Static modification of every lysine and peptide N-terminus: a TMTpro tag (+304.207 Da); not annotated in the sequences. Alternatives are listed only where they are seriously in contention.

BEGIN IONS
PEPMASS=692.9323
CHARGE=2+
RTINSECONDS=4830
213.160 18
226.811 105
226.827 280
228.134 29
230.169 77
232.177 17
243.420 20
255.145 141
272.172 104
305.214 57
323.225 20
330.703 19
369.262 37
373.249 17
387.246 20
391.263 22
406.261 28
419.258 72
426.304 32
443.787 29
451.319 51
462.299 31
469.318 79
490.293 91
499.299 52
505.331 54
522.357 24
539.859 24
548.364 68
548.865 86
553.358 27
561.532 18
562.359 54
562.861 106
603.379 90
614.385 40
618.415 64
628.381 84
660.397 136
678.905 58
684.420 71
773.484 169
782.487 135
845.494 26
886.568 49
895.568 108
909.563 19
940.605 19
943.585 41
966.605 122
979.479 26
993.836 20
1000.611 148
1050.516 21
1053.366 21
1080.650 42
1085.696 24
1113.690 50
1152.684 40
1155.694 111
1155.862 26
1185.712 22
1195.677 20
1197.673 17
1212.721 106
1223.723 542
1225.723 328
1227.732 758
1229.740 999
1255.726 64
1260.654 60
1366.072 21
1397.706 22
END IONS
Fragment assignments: b5 = 773.484; b8 = 1000.611; y2-NH3 = 255.145; b4 = 660.397; y8 = 782.487; y10 = 966.605; y9 = 895.568; y2 = 272.172; b2 = 490.293; b3 = 603.379; b1 = 419.258; prec-NH3^2 = 684.420; tag ion = 305.214; y5 = 499.299; b9 = 1113.690; b6 = 886.568; b7 = 943.585; a2 = 462.299; int LGG = 228.134; a9 = 1085.696; a1 = 391.263
Top hit: NALGILGGIPR 99%
Mods: only the fixed ones | Calculated mass: 1383.8523 Da | Backbone bonds with an ion: 9 of 10 | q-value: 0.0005 | Residues whose order the peaks leave open: P10-R11

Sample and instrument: Digestion was done with trypsin. What were the spectra measured on? Orbitrap Fusion Lumos.